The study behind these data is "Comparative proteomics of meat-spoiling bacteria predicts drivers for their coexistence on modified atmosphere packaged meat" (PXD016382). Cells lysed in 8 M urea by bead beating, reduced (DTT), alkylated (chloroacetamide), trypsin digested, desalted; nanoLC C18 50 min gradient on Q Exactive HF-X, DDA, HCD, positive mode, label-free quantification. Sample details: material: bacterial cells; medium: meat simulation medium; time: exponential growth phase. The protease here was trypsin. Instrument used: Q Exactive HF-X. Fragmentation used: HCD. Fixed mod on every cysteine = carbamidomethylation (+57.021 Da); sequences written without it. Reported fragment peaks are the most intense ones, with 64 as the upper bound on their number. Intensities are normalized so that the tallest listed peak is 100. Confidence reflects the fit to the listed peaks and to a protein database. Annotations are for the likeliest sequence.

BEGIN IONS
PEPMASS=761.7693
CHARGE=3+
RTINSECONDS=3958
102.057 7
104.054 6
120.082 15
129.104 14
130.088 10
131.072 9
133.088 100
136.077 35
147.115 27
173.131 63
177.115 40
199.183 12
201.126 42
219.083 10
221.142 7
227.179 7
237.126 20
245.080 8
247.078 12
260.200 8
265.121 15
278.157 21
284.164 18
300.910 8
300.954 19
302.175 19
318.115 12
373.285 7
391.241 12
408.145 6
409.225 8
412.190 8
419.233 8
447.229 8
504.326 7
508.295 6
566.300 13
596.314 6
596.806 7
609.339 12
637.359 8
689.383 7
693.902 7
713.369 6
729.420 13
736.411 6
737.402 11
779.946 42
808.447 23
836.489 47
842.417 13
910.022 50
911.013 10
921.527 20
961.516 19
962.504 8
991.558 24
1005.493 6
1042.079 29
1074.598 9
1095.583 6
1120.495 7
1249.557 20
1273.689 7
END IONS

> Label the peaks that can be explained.
147.115 is y1, 278.157 is y2, 391.241 is y3, 637.359 is y11^2, 693.902 is y12^2, 729.420 is y13^2, 779.946 is y14^2, 836.489 is y15^2, 910.022 is y16^2, 991.558 is y17^2, 1042.079 is y18^2, 201.126 is b2, 302.175 is b3, 129.104 is y1-H2O, 130.088 is y1-NH3, 284.164 is b3-H2O, 447.229 is b4-H2O, 173.131 is a2, 199.183 is int. IL-CO, 227.179 is int. IL, 237.126 is int. TY-CO, 265.121 is int. TY, 412.190 is int. TYF, 104.054 is Imm-M, 120.082 is Imm-F, 136.077 is Imm-Y

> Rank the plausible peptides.
SLTYFLTAISSNRPILDIMK, probability 90%

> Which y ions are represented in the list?
y1, y2, y3, y11, y12, y13, y14, y15, y16, y17 and y18.